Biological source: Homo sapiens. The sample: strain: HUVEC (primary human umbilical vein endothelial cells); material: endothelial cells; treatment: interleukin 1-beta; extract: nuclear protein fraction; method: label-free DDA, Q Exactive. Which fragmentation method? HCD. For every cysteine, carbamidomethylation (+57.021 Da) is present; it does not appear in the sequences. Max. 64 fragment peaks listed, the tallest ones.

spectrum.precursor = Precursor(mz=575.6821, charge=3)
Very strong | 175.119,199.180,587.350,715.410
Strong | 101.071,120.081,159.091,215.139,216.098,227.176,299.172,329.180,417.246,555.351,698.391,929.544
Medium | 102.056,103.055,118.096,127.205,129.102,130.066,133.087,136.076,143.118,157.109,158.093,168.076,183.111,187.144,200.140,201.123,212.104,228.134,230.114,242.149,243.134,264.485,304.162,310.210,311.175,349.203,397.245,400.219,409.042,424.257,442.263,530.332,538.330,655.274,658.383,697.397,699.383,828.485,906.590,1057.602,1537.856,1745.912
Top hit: LLLTNLQTIQGILER
Confidence: confident
Modifications: none
Molecular formula: C77H137N21O23
Monoisotopic mass: 1724.0196 Da
Precursor mass error: +2.8 ppm
Matched intensity: 76%
Bonds covered: 10 of 14
From protein: Nucleoprotein TPR (TPR, P12270)
Residues: 814-828
Measured neutral mass: 1724.024 Da
Fragment matches: 175.12 is y_1 | 304.16 is y_2 | 417.25 is y_3 | 530.33 is y_4 | 587.35 is y_5 | 715.41 is y_6 | 929.54 is y_8 | 1057.60 is y_9 | 227.18 is b_2 | 555.35 is b_5 | 157.11 is y_1-H2O | 158.09 is y_1-NH3 | 400.22 is y_3-NH3 | 697.40 is y_6-H2O | 698.39 is y_6-NH3 | 349.20 is y_6-H2O(2+) | 199.18 is a_2 | 187.14 is internal LT-CO | 200.14 is internal NL-CO | 212.10 is internal QT-H2O | 215.14 is internal LT | 216.10 is internal TN | 228.13 is internal NL | 230.11 is internal QT | 242.15 is internal LQ | 243.13 is internal LE | 299.17 is internal IQG | 311.18 is internal LTN-H2O | 329.18 is internal LTN | 442.26 is internal LLTN | 101.07 is Imm-Q | 102.06 is Imm-E